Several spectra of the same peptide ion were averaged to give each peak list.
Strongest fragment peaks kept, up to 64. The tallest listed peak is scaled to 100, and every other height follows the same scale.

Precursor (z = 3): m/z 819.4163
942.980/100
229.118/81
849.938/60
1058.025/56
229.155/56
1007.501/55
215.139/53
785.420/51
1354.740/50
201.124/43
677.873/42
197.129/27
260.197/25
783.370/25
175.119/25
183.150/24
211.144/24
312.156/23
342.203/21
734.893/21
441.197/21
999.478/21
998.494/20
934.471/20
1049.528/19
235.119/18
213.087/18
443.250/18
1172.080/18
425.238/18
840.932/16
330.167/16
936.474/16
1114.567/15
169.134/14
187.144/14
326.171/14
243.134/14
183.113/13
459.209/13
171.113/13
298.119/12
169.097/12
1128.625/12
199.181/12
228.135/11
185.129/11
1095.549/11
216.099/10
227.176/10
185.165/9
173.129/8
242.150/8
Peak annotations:
| m/z | ion |
|---|---|
| 260.197 | y2+ |
| 1354.740 | y11+ |
| 677.873 | y11++ |
| 734.893 | y12++ |
| 785.420 | y13++ |
| 849.938 | y14++ |
| 942.980 | y15++ |
| 1007.501 | y16++ |
| 1058.025 | y17++ |
| 1114.567 | y18++ |
| 1172.080 | y19++ |
| 229.118 | b2+ |
| 342.203 | b3+ |
| 443.250 | b4+ |
| 840.932 | y14-H2O++ |
| 934.471 | y15-NH3++ |
| 998.494 | y16-H2O++ |
| 425.238 | b4-H2O+ |
| 201.124 | a2+ |
| 187.144 | internal LT-CO |
| 197.129 | internal LT-H2O |
| 215.139 | internal LT |
| 216.099 | internal TN |
| 312.156 | internal DLT-H2O |
| 330.167 | internal DLT |
| 459.209 | internal DLTE |
Candidate sequences:
1. IDLTEWETNPESTRYLTFLK (prob. 99%)
Elemental formula: C112H170N26O36
Calculated mass: 2455.2271 Da
Explained intensity: 67%
Bonds covered: 10 of 19
Source protein: Nucleoid-associated protein YejK (yejK, P33920)
Protein positions: 152-171

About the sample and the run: The biological source of the sample is Escherichia coli. Spectra were acquired by HCD fragmentation.